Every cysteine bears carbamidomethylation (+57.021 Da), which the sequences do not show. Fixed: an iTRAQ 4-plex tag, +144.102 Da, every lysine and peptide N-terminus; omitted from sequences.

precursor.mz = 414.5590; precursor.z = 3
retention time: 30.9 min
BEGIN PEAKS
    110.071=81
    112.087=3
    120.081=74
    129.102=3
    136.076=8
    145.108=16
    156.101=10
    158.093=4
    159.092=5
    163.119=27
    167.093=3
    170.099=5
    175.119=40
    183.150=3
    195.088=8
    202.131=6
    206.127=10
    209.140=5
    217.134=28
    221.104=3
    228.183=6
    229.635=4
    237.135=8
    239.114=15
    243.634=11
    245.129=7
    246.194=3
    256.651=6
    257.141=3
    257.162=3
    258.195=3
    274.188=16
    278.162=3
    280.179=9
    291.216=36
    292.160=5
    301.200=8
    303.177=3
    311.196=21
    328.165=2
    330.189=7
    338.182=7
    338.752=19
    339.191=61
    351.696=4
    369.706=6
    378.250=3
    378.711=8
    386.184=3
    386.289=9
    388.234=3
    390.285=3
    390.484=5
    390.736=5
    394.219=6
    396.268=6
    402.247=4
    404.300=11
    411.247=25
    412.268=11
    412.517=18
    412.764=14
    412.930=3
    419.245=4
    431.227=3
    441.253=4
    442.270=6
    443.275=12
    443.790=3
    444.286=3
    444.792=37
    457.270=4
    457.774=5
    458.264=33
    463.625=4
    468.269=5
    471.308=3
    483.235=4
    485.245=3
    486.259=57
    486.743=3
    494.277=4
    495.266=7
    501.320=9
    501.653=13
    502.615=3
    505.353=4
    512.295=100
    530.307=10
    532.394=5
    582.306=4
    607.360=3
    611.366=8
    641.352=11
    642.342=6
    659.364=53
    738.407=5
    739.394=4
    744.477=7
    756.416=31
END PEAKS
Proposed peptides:
* GHFPFTHVR (99%)
Molecular formula: C56[13C]3H84N17[15N]O12
Intensity explained: 65%
Bonds covered: 8 of 8
Taxon: Homo sapiens
Measured neutral mass: 1240.655 Da
Residues whose order the peaks leave open: none
Peak labels:
110.071	imm. H
112.087	imm. R-NH3
120.081	imm. F
145.108	whole tag
158.093	y1-NH3
170.099	b2++
175.119	y1
202.131	b1
206.127	y3++
209.140	internal HV-CO
217.134	internal FP-CO
221.104	internal TH-H2O
237.135	internal HV
239.114	internal TH
243.634	b3++
245.129	internal FP
256.651	y4++
257.162	y2-NH3
274.188	y2
292.160	b4++
311.196	a2
330.189	y5++
338.182	internal THV
339.191	b2
369.706	y6-H2O++
378.711	y6++
386.184	internal FTH
394.219	y3-NH3
411.247	y3
458.264	a3
483.235	internal PFTH
486.259	b3
495.266	y4-NH3
512.295	y4
582.306	internal PFTHV
641.352	y5-H2O
642.342	y5-NH3
659.364	y5
738.407	y6-H2O
739.394	y6-NH3
756.416	y6

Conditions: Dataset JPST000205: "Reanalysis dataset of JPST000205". This sample is of Homo sapiens origin. iTRAQ 4-plex labelled peptides from HCT116 clones, SCX fractionation, reversed-phase LC-MS/MS on LTQ Orbitrap Velos with HCD (and CID) fragmentation. Experimental condition: strain: HCT116; material: cells; health: colorectal cancer; itraq mix: metastatic clone (116, 117) vs non-metastatic parent clone (114, 115). The peptides result from digestion with trypsin. Source instrument: LTQ Orbitrap Velos.